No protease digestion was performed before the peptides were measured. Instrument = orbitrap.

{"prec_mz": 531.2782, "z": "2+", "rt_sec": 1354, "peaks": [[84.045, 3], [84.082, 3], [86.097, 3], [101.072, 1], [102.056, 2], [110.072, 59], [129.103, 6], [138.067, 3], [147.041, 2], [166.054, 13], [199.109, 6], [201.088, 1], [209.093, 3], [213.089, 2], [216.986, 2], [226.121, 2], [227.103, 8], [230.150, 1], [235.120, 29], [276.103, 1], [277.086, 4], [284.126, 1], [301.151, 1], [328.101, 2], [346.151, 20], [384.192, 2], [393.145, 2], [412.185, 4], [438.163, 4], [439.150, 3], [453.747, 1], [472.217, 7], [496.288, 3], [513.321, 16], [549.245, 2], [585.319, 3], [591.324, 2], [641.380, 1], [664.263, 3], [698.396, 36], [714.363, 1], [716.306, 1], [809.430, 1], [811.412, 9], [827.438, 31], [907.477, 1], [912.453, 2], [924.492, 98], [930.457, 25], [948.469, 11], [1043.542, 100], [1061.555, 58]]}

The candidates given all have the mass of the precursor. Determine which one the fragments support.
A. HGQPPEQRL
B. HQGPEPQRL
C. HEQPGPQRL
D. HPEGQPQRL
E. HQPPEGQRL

Which one? D, HPEGQPQRL.

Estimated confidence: secure, 99%
Fragment assignments:
84.045	immonium E-H2O
86.097	immonium L/I
101.072	immonium Q
102.056	immonium E
110.072	immonium H
199.109	int(PE-CO)
209.093	int(PE-H2O)
226.121	int(QP)
227.103	int(PE)
235.120	b2+
284.126	int(PEG)
346.151	b3-H2O+
412.185	int(PEGQ)
453.747	y8-H2O++
496.288	y4-NH3+
513.321	y4+
549.245	b5+
641.380	y5+
698.396	y6+
809.430	y7-H2O+
827.438	y7+
912.453	b8-H2O+
924.492	y8+
930.457	b8+
1061.555	p+